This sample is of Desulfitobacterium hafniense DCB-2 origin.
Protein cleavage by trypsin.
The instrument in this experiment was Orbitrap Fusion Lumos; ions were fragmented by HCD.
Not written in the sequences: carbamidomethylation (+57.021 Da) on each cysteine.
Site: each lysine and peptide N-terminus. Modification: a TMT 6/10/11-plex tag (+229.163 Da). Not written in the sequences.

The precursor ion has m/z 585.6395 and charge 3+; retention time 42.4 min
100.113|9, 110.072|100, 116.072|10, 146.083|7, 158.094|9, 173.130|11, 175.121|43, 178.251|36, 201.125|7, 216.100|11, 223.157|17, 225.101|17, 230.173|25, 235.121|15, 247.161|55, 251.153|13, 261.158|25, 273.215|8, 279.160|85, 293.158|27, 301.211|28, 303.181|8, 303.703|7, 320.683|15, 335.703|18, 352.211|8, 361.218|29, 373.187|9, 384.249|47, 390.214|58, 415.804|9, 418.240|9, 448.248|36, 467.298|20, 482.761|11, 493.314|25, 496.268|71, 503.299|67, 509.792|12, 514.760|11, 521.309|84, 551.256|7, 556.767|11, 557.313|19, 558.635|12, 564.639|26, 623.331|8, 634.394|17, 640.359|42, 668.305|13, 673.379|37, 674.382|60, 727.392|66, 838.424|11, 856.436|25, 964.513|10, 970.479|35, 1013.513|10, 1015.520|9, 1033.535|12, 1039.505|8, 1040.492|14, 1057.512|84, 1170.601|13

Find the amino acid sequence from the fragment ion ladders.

With m/z 585.6395 and charge 3+, the precursor has a neutral mass of 1753.897 Da.

From a start of water plus a proton (19.018), the y ions read from the C-terminal end:
y1 175.121: +156.103 = R
y2 303.181: +128.060 = Q
y3 390.214: +87.033 = S
y4 503.299: +113.085 = L/I
y5 640.359: +137.060 = H
y6 727.392: +87.033 = S
y7 856.436: +129.044 = E
y8 970.479: +114.043 = N
y9 1057.512: +87.033 = S
y10 1170.601: +113.089 = L/I
Final y -> MH+: 584.30 = an unread stretch

b series (read from the N-terminus; start 1.007, a proton):
b1 301.211: +300.204 = A with the terminal +229.16
b2 448.248: +147.037 = M(+15.99)

Given the precursor mass, the b ion at 448.248 and the y ion at 1170.601 break bonds that are 137.06 apart: H

The peptide AM[+15.9949]HLSNESHISQR is the match, with a theoretical mass of 1753.873 Da. Telling L from I takes more than these masses.

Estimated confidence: 0.99
Peak identities:
110.072	immonium H
158.094	y1-17
173.130	internal LS-28
175.121	y1
201.125	internal LS
216.100	internal SQ
223.157	internal HL-28
225.101	internal SH
230.173	cleaved tag
251.153	internal HL
273.215	a1
293.158	b3^2
301.211	b1
303.181	y2
320.683	y5^2
373.187	y3-17
384.249	b2-64
390.214	y3
448.248	b2
503.299	y4
514.760	b7^2
521.309	b3-64
557.313	a3
623.331	y5-17
634.394	b4-64
640.359	y5
727.392	y6
838.424	y7-18
856.436	y7
964.513	b7-64
970.479	y8
1039.505	y9-18
1040.492	y9-17
1057.512	y9
1170.601	y10